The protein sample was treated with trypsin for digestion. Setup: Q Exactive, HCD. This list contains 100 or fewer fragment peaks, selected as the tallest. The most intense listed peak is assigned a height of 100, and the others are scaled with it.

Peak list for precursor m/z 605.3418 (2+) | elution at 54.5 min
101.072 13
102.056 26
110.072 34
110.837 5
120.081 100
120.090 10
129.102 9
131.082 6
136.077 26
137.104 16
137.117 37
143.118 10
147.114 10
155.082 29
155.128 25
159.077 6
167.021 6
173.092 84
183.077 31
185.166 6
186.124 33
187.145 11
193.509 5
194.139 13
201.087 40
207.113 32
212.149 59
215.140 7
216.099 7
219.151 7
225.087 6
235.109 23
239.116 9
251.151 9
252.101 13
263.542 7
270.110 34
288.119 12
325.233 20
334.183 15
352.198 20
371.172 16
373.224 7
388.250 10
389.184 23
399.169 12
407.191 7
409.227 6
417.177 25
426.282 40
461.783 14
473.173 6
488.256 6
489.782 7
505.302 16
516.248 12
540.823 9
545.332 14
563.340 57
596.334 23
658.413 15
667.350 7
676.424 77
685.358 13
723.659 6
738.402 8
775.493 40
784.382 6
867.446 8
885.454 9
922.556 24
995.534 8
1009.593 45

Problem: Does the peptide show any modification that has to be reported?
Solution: Yes, it is modified: a heavy SILAC label on K11.

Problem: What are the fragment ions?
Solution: 120.081: immonium F, 173.092: a2+, 676.424: y6+, 212.149: y2+, 563.340: y5+, 1009.593: y9+, 426.282: y4+, 775.493: y7+, 201.087: b2+, 137.117: y1-H2O+, 270.110: b3-H2O+, 110.072: immonium H, 207.113: internal SF-CO, 183.077: b2-H2O+, 102.056: a1+, 417.177: b4-H2O+, 155.128: y1+, 922.556: y8+, 596.334: precursor-H2O++, 235.109: internal SF, 352.198: internal LHT, 325.233: y3+, 505.302: y9++, 658.413: y6-H2O+, 545.332: y5-H2O+, 461.783: y8++, 194.139: y2-H2O+, 288.119: b3+, 516.248: b5-H2O+, 187.145: internal TI-CO, 388.250: y7++, 540.823: y10++, 885.454: b8+, 251.151: internal LH, 239.116: internal HT, 215.140: internal TI, 159.077: internal AS, 131.082: internal AS-CO

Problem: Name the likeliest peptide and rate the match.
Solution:
#1 EASFVLHTIGK[Label:13C(6)15N(2)] (very high, 99%)